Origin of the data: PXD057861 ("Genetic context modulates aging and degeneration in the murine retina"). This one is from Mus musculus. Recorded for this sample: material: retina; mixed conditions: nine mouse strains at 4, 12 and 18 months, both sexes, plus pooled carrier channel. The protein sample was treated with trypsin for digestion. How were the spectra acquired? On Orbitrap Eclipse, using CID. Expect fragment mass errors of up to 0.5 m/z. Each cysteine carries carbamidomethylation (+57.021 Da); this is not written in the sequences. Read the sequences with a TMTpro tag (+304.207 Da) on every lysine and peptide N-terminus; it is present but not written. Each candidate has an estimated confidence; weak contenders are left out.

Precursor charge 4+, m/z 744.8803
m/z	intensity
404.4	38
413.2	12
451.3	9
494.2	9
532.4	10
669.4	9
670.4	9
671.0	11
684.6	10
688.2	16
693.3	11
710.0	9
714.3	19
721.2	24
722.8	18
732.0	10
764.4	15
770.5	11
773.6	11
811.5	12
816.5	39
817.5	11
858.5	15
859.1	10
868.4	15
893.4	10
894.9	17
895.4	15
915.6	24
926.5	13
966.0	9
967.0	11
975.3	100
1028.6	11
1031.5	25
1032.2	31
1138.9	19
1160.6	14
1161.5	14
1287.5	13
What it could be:
- VPSIDVLCNEFHTPHDAAFFLSR | 99%
Calculated monoisotopic mass: 2975.4925 Da
Precursor error: -0.1 ppm
Order taken from the database: P2-I4, N9-E10, F11-T13, L21-R23
Peak labels:
- b1, 404.4
- y9^2, 532.4
- y5, 669.4
- y17^3, 688.2
- y18^3, 721.2
- b16^3, 722.8
- y13^2, 773.6
- y7, 811.5
- b5, 816.5
- b5 13C, 817.5
- b12^2 or y22^3, 858.5
- b20^3, 868.4
- y15^2, 894.9
- b6, 915.6
- y8, 926.5
- y16-H2O^2, 966.0
- y16^2, 975.3
- b7, 1028.6
- y17^2, 1031.5
- y19^2, 1138.9
- y10, 1160.6
- y22^2, 1287.5